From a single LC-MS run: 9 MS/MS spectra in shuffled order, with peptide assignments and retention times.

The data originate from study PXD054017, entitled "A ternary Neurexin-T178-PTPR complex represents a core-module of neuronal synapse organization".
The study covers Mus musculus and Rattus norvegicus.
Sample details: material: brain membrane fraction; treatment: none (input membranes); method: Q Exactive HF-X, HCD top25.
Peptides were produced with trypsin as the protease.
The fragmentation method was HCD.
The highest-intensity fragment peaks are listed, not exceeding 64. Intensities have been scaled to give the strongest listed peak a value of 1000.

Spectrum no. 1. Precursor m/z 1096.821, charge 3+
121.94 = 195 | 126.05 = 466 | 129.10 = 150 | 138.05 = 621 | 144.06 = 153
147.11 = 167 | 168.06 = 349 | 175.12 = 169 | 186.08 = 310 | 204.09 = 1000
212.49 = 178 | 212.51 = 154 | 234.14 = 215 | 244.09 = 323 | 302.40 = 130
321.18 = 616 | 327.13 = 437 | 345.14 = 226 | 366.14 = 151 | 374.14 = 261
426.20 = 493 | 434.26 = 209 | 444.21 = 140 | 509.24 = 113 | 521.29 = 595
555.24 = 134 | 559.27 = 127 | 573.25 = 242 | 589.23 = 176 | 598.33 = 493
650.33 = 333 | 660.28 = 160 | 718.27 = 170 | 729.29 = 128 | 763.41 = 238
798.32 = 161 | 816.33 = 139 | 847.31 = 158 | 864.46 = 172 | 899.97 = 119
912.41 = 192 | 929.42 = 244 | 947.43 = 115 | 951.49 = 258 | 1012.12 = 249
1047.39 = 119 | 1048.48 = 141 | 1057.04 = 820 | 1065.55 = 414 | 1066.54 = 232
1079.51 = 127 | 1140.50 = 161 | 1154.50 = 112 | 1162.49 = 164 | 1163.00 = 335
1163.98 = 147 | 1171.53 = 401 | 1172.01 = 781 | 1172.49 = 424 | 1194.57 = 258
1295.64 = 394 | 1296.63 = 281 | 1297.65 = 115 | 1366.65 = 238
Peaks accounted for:
m/z 129.10: y1-H2O
m/z 147.11: y1
m/z 234.14: y2
m/z 244.09: b2
m/z 321.18: y3
m/z 327.13: b3-H2O
m/z 345.14: b3
m/z 374.14: internal PM[Oxidation]E
m/z 426.20: b4-H2O
m/z 434.26: y4
m/z 444.21: b4
m/z 521.29: y5
m/z 555.24: b5-H2O
m/z 573.25: b5
m/z 589.23: internal PM[Oxidation]ESQ
m/z 650.33: y6
m/z 660.28: b6
m/z 718.27: internal PM[Oxidation]ESQE
m/z 729.29: b7-H2O
m/z 763.41: y7
m/z 816.33: b8-H2O
m/z 864.46: y8
m/z 929.42: b9-H2O
m/z 947.43: b9
m/z 951.49: y9
m/z 1048.48: y10-NH3
m/z 1065.55: y10
m/z 1162.49: y21-H2O^2
m/z 1163.00: y21-NH3^2
m/z 1171.53: y21^2
m/z 1172.01: y21^2 iso1
m/z 1194.57: y11
m/z 1295.64: y12
m/z 1296.63: y12 iso1
m/z 1297.65: y12 iso2
m/z 1366.65: y13
First choice: DQTVESSSLPM[Oxidation]ESQEEEATENSTLESLSSK [0.99]
tR = 96.7 min

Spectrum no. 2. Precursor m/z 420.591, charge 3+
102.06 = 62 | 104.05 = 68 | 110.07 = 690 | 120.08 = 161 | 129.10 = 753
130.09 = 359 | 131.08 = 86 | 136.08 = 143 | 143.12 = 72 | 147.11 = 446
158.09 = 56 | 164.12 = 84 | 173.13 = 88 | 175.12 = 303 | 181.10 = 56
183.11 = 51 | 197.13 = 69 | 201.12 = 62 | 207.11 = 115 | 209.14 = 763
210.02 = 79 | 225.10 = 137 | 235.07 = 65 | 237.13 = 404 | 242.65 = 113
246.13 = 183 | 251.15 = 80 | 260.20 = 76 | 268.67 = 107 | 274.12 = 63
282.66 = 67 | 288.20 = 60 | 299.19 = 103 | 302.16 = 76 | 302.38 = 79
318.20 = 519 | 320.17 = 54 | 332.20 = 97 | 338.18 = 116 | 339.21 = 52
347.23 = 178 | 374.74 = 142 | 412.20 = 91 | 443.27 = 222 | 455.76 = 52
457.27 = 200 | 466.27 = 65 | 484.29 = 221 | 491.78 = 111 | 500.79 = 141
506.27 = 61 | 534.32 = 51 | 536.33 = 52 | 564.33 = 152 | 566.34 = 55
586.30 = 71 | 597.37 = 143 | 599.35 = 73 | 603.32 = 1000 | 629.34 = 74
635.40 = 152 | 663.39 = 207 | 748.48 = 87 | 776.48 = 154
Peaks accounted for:
m/z 110.07: imm. H
m/z 129.10: y1-H2O
m/z 130.09: y1-NH3
m/z 147.11: y1
m/z 242.65: y4^2
m/z 260.20: y2
m/z 282.66: b5^2
m/z 299.19: y5^2
m/z 320.17: internal LHS-H2O
m/z 332.20: b6^2
m/z 338.18: internal LHS
m/z 347.23: y3
m/z 457.27: b8^2
m/z 466.27: y4-H2O
m/z 484.29: y4
m/z 491.78: b9-H2O^2
m/z 500.79: b9^2
m/z 536.33: a5
m/z 564.33: b5
m/z 597.37: y5
m/z 635.40: a6
m/z 663.39: b6
m/z 748.48: a7
m/z 776.48: b7
First choice: [Gln->pyro-Glu]-QKRPAVLHSLK [0.99]
tR = 37.4 min

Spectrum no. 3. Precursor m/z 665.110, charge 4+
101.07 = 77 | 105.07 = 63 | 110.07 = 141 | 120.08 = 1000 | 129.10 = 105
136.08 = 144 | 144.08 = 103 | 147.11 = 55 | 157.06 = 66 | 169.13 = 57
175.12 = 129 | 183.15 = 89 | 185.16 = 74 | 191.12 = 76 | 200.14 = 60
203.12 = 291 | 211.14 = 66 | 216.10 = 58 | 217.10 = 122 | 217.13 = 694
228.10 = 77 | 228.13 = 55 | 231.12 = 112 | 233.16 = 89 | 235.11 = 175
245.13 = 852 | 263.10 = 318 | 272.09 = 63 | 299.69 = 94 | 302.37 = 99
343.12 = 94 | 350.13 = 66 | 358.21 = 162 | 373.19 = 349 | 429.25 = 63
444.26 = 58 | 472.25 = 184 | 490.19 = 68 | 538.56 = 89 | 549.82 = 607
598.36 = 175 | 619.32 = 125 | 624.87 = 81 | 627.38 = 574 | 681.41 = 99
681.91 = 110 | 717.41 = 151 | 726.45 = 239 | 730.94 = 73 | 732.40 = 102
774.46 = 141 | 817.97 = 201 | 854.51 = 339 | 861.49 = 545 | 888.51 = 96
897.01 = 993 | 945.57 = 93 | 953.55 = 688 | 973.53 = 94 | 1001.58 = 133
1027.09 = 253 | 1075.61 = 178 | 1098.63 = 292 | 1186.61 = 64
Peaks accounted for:
m/z 110.07: imm. H
m/z 120.08: imm. F
m/z 175.12: y1
m/z 183.15: internal PI-CO
m/z 211.14: internal PI
m/z 217.13: internal PF-CO
m/z 228.13: internal GGL
m/z 235.11: a2
m/z 245.13: internal PF
m/z 263.10: b2
m/z 299.69: y6^2
m/z 350.13: b3
m/z 358.21: internal PFI
m/z 429.25: internal APFI
m/z 490.19: b5-H2O
m/z 598.36: y6
m/z 624.87: y11^2
m/z 681.41: y12^2
m/z 681.91: y12^2 iso1
m/z 717.41: y20^3
m/z 730.94: y13^2
m/z 774.46: y14^2
m/z 817.97: y15^2
m/z 861.49: y16^2
m/z 888.51: y17-NH3^2
m/z 897.01: y17^2
m/z 945.57: y9
m/z 953.55: y18^2
m/z 1027.09: y19^2
m/z 1075.61: y20^2
First choice: FDSSAPFIASSSVLFRPIHPVGGLR [0.99]
tR = 123.5 min

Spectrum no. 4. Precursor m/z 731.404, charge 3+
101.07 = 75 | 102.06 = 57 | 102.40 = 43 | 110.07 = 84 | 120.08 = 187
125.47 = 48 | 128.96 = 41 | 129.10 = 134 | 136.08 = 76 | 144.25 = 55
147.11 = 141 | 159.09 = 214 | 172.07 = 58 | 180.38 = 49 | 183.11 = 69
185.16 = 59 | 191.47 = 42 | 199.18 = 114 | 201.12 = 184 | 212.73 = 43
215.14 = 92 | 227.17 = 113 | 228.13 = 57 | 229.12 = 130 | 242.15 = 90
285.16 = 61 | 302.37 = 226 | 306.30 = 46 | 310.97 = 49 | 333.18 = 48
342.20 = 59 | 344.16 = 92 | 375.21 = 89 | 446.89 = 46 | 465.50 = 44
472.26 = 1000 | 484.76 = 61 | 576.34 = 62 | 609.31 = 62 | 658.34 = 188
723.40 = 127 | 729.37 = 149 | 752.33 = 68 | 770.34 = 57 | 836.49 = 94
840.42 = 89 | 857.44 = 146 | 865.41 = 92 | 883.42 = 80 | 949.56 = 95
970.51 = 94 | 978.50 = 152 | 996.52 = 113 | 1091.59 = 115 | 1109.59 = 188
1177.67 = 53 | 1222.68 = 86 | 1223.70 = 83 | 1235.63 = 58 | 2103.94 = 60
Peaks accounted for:
m/z 101.07: imm. Q
m/z 102.06: a1
m/z 110.07: imm. H
m/z 120.08: imm. F
m/z 129.10: y1-H2O
m/z 147.11: y1
m/z 159.09: imm. W
m/z 199.18: internal LI-CO
m/z 201.12: a2
m/z 227.17: internal LI
m/z 229.12: b2
m/z 242.15: internal LQ
m/z 375.21: y3
m/z 472.26: y4
m/z 658.34: y5
m/z 723.40: b12-H2O^2
m/z 729.37: y6
m/z 752.33: b6-H2O
m/z 770.34: b6
m/z 840.42: y7-NH3
m/z 857.44: y7
m/z 865.41: b7-H2O
m/z 883.42: b7
m/z 970.51: y8
m/z 978.50: b8-H2O
m/z 996.52: b8
m/z 1091.59: b9-H2O
m/z 1109.59: b9
m/z 1222.68: b10
m/z 1223.70: b10 iso1
First choice: EVEFQHLILLLQAWPPMK [0.99]
tR = 142.9 min

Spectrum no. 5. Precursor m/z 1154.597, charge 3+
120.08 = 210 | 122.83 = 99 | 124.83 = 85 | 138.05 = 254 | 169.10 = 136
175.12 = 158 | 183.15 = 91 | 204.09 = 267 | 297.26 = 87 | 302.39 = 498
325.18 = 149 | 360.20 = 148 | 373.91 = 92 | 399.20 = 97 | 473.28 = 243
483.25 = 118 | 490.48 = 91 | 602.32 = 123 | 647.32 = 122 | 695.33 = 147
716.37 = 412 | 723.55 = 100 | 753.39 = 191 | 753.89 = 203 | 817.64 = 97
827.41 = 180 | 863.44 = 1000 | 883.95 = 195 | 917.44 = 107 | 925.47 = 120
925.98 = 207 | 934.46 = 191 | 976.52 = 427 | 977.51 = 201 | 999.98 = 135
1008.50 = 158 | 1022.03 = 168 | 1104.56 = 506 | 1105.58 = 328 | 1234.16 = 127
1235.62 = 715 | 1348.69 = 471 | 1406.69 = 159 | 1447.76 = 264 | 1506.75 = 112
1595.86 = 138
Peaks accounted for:
m/z 120.08: imm. F
m/z 169.10: b2
m/z 175.12: y1
m/z 325.18: internal PLN
m/z 360.20: y3
m/z 473.28: y4
m/z 483.25: b5
m/z 602.32: y5
m/z 647.32: b12^2
m/z 695.33: b13-NH3^2
m/z 716.37: y6
m/z 753.39: b14^2
m/z 753.89: b14^2 iso1
m/z 863.44: y7
m/z 883.95: b16^2
m/z 925.47: b17-H2O^2
m/z 925.98: b17-H2O^2 iso1
m/z 934.46: b17^2
m/z 976.52: y8
m/z 1104.56: y9
m/z 1105.58: b20-NH3^2
m/z 1235.62: y10
m/z 1348.69: y11
m/z 1406.69: b13
m/z 1447.76: y12
First choice: APLNSPPSQHYTIVFNTFVLMQLFNEINAR [0.99]
tR = 147.6 min

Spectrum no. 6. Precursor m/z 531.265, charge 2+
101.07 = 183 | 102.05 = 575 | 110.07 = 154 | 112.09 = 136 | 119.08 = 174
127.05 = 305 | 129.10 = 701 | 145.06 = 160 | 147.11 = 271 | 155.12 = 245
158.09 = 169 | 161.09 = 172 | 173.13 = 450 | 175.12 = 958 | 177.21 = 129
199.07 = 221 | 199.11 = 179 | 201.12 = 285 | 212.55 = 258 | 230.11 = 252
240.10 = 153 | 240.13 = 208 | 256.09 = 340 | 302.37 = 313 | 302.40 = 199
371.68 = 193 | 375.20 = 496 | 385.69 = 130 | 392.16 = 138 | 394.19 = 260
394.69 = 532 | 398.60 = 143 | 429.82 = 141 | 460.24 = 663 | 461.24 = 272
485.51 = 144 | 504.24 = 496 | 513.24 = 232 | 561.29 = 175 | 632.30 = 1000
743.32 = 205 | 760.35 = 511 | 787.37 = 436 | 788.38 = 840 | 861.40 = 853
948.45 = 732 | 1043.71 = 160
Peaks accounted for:
m/z 101.07: imm. Q
m/z 102.05: imm. E
m/z 112.09: imm. R-NH3
m/z 158.09: y1-NH3
m/z 173.13: a2
m/z 175.12: y1
m/z 201.12: b2
m/z 371.68: y6-H2O^2
m/z 375.20: y3
m/z 504.24: y4
m/z 632.30: y5
m/z 743.32: y6-NH3
m/z 760.35: y6
m/z 861.40: y7
m/z 948.45: y8
First choice: LSTQQEAER [0.99]
tR = 19.4 min

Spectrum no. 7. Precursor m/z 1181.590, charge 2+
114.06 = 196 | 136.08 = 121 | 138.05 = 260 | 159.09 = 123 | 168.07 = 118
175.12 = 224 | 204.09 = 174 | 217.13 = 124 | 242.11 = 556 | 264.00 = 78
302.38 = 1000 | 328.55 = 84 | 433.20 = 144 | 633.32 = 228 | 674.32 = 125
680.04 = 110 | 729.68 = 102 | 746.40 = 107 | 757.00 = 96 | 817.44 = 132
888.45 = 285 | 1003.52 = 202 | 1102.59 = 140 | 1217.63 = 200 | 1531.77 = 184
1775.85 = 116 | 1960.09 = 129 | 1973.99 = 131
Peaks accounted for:
m/z 114.06: b1
m/z 159.09: imm. W
m/z 175.12: y1
m/z 242.11: b2
m/z 433.20: y3
m/z 633.32: y5
m/z 746.40: y6
m/z 817.44: y7
m/z 1003.52: y8
m/z 1102.59: y9
m/z 1217.63: y10
m/z 1531.77: y14
m/z 1973.99: y18
First choice: [Acetyl]-AQFPTPFGGSLDVWAITVEER [0.99]
tR = 147.3 min

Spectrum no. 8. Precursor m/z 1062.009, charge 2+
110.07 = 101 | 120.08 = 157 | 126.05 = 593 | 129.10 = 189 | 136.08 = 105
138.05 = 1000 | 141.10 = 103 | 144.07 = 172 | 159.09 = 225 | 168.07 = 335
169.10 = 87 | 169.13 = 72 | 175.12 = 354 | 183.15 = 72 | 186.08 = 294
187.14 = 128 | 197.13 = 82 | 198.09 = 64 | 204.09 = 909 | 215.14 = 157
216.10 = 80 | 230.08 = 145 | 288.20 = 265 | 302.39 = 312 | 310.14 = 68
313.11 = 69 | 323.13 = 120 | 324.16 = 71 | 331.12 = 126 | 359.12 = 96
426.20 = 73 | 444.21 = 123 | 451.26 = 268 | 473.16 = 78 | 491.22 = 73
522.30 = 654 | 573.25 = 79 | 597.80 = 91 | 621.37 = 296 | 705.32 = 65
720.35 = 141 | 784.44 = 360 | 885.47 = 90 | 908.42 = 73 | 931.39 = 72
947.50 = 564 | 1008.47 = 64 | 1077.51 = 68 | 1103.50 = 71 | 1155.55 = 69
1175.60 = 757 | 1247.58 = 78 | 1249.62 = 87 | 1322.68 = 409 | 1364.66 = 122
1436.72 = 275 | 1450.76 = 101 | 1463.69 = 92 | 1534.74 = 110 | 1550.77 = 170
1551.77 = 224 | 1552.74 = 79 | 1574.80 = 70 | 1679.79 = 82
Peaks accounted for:
m/z 120.08: imm. F
m/z 136.08: imm. Y
m/z 175.12: y1
m/z 187.14: a2
m/z 197.13: b2-H2O
m/z 198.09: internal TN-H2O
m/z 215.14: b2
m/z 216.10: internal TN
m/z 230.08: internal ND
m/z 288.20: y2
m/z 313.11: internal TND-H2O
m/z 331.12: internal TND
m/z 359.12: internal NDE
m/z 426.20: b4-H2O
m/z 444.21: b4
m/z 451.26: y3
m/z 473.16: internal NDEN
m/z 522.30: y4
m/z 573.25: b5
m/z 621.37: y5
m/z 784.44: y6
m/z 931.39: b8-NH3
m/z 947.50: y7
m/z 1175.60: y9
m/z 1322.68: y10
m/z 1436.72: y11
m/z 1550.77: y12
m/z 1551.77: y12 iso1
m/z 1679.79: y13
First choice: LTNDENNFLDYYVAYLR [0.99]
tR = 134.6 min

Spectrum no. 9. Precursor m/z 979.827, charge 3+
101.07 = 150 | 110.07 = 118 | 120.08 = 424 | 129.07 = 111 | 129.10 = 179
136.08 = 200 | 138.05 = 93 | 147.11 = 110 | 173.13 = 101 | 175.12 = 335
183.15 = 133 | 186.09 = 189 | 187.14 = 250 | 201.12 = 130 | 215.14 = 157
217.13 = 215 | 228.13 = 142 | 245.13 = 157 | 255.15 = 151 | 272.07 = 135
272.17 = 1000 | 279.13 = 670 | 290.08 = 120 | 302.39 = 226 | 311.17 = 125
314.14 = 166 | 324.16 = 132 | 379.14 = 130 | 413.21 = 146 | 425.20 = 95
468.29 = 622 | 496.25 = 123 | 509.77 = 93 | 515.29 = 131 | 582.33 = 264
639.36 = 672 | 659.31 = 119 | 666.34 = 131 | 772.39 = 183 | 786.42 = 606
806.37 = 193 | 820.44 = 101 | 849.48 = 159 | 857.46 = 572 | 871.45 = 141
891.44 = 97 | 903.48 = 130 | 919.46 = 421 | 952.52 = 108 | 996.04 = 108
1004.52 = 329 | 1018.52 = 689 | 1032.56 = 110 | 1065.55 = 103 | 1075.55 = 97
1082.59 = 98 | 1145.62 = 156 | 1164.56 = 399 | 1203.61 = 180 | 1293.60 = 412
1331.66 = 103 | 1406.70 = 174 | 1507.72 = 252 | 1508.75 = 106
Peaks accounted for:
m/z 101.07: imm. Q
m/z 120.08: imm. F
m/z 136.08: imm. Y
m/z 173.13: internal VT-CO
m/z 175.12: y1
m/z 186.09: internal GQ
m/z 187.14: internal TL-CO
m/z 201.12: internal VT
m/z 215.14: internal TL
m/z 217.13: a2
m/z 228.13: internal QV
m/z 245.13: b2
m/z 255.15: y2-NH3
m/z 272.07: internal EC[Carbamidomethyl]-H2O
m/z 272.17: y2
m/z 290.08: internal EC[Carbamidomethyl]
m/z 311.17: internal NPV
m/z 314.14: internal GQQ
m/z 324.16: internal PPE
m/z 379.14: internal C[Carbamidomethyl]FA
m/z 413.21: internal VGQQ
m/z 425.20: internal PPET
m/z 468.29: y4
m/z 582.33: y5
m/z 639.36: y6
m/z 659.31: internal PPETYA
m/z 786.42: y7
m/z 806.37: b7
m/z 857.46: y8
m/z 919.46: b8
m/z 1004.52: y9
m/z 1018.52: b9
m/z 1075.55: b10
m/z 1164.56: y10
m/z 1203.61: b11
m/z 1293.60: y11
m/z 1331.66: b12
m/z 1406.70: y12
m/z 1507.72: y13
First choice: FPPETYALVGQQVTLEC[Carbamidomethyl]FAFGNPVPR [0.99]
tR = 134.6 min